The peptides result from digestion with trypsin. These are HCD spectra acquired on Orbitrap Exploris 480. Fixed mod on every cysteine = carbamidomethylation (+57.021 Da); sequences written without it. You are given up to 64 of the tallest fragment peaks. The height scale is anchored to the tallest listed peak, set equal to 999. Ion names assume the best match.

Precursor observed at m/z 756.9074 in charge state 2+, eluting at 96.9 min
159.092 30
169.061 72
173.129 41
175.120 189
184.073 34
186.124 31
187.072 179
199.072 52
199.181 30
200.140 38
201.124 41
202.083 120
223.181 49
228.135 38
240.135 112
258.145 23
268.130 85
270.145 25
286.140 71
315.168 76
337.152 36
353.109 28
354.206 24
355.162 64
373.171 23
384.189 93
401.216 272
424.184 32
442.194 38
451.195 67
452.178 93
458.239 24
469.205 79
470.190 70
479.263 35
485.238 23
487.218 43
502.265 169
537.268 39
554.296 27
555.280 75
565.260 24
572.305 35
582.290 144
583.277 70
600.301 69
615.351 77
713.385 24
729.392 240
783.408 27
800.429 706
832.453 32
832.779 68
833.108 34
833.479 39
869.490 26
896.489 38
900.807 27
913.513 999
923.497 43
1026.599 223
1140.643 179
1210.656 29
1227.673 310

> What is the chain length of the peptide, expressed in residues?
A total of 14 residues.

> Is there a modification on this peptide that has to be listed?
No, nothing to report.

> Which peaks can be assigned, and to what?
175.120: y(1)+, 401.216: y(3)+, 502.265: y(4)+, 615.351: y(5)+, 729.392: y(6)+, 800.429: y(7)+, 913.513: y(8)+, 1026.599: y(9)+, 1140.643: y(10)+, 1227.673: y(11)+, 187.072: b(2)+, 286.140: b(3)+, 373.171: b(4)+, 487.218: b(5)+, 600.301: b(6)+, 713.385: b(7)+, 384.189: y(3)-NH3+, 485.238: y(4)-NH3+, 783.408: y(7)-NH3+, 896.489: y(8)-NH3+, 1210.656: y(11)-NH3+, 169.061: b(2)-H2O+, 268.130: b(3)-H2O+, 355.162: b(4)-H2O+, 469.205: b(5)-H2O+, 470.190: b(5)-NH3+, 582.290: b(6)-H2O+, 583.277: b(6)-NH3+, 258.145: a(3)+, 572.305: a(6)+, 184.073: int. SN-H2O, 200.140: int. NI-CO, 202.083: int. SN, 228.135: int. NI, 315.168: int. SNI

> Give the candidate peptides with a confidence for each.
EGVSNIIANLTPER
Conf.: 99%